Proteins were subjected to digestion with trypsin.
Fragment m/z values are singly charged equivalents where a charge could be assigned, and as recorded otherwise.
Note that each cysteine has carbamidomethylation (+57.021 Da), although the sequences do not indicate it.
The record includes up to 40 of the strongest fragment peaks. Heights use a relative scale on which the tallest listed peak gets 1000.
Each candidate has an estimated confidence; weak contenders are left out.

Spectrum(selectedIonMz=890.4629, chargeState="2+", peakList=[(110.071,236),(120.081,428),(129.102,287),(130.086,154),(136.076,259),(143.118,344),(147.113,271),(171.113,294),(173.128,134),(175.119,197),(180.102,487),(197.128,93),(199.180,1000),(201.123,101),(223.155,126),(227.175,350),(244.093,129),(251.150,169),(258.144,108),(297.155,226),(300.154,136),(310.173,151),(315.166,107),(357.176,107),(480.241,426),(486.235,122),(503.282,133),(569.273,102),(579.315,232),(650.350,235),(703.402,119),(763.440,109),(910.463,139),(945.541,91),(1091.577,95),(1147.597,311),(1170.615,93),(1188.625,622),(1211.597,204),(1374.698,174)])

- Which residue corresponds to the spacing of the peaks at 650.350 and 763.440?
  Difference 113.090, in line with leucine or isoleucine (L/I) (residue mass 113.084).

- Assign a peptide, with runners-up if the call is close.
  LIEGGVSDVM(+15.99)LAVGFEK
How sure: 0.99

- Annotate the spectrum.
  immonium F: 120.081
y1-H2O: 129.102
y1-NH3: 130.086
internal AV-CO: 143.118
y1: 147.113
internal AV: 171.113
a2: 199.180
b2: 227.175
internal EGG: 244.093
y2-H2O: 258.144
internal IEG: 300.154
internal IEGG: 357.176
y4: 480.241
y5: 579.315
y6: 650.350
y7: 763.440
y8: 910.463
y9-CH4SO: 945.541
y11-CH4SO: 1147.597
y11: 1211.597

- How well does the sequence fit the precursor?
  Taking 890.4635 as the calculated m/z, the error equals -0.7 ppm.

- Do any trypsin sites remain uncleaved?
  None present.